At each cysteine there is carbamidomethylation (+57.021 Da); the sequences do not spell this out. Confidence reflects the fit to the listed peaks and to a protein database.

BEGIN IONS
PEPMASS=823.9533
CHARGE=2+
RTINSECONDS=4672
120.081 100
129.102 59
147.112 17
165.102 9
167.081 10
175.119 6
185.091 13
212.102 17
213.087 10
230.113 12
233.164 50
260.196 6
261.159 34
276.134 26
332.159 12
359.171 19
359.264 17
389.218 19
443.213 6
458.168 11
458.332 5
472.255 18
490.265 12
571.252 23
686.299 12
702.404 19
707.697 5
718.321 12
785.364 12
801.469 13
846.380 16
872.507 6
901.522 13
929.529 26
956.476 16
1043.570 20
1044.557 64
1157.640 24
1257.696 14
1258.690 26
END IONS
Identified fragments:
- 120.08: Imm-F
- 1044.56: y10+
- 129.10: y1-H2O+
- 233.16: a2+
- 261.16: b2+
- 276.13: internal-FQ
- 929.53: y9+
- 1258.69: y12+
- 1157.64: y11+
- 702.40: y6+
- 389.22: b3+
- 472.26: b4-H2O+
- 359.26: y3+
- 212.10: internal-QT-H2O
- 147.11: y1+
- 801.47: y7+
- 490.27: b4+
- 230.11: internal-QT
- 872.51: y8+
- 260.20: y2+
- 443.21: internal-VDEV
- 458.33: y4+
Plausible peptides:
* IFQTLN[+0.9840]GAVDEVVLK, probability 99%
Elemental formula: C75H123N17O24
Calculated mass: 1645.8927 Da
Error: -0.4 ppm
Explained intensity: 71%
Cleavages seen: 12 of 14
Organism: Homo sapiens
Precursor neutral mass: 1645.892 Da
Residues whose order the peaks leave open: I1-F2, D10-E11

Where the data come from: Organism of origin: Homo sapiens. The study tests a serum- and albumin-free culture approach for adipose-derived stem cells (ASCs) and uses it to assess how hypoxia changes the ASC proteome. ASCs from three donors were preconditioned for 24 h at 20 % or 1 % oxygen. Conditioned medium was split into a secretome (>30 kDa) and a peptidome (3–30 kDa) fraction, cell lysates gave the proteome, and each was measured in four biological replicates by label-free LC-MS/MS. The sample: strain: primary adipose-derived stem cells; medium: StemPro E8 serum- and albumin-free medium; time: 24 h preconditioning; method: nanoUPLC C18 reversed phase, Q Exactive Plus, positive mode, label-free. Protease used: trypsin. Fragmentation mode: HCD.